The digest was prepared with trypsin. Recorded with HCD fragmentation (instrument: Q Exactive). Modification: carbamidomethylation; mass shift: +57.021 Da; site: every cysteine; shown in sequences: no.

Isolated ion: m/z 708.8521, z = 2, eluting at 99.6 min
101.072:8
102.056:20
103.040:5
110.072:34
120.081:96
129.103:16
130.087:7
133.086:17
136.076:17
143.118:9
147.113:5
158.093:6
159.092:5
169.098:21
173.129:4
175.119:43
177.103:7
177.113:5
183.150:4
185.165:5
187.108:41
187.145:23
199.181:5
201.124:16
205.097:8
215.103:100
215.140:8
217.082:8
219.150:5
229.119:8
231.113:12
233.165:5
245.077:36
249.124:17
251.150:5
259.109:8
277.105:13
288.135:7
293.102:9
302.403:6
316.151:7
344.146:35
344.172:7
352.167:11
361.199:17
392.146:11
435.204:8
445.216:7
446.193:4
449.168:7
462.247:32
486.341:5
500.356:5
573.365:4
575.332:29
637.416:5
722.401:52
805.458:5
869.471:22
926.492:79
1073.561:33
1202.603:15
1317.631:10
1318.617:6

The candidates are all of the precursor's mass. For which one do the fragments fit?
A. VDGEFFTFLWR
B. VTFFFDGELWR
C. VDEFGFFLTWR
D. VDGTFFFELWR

The answer is C. Counting the matched b and y ions gives 7 for A, 4 for B, 12 for C and 5 for D.

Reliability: almost certain, 99%
Fragment assignments:
175.12: y1
361.20: y2
462.25: y3
575.33: y4
722.40: y5
869.47: y6
926.49: y7
1073.56: y8
1202.60: y9
1317.63: y10
215.10: b2
344.15: b3
158.09: y1-NH3
344.17: y2-NH3
445.22: y3-NH3
187.11: a2
316.15: a3
177.10: FG-CO internal
187.15: LT-CO internal
205.10: FG internal
215.14: LT internal
217.08: DE-CO internal
245.08: DE internal
288.14: TW internal
352.17: FGF internal
392.15: DEF internal
449.17: DEFG internal
102.06: imm. E
120.08: imm. F
159.09: imm. W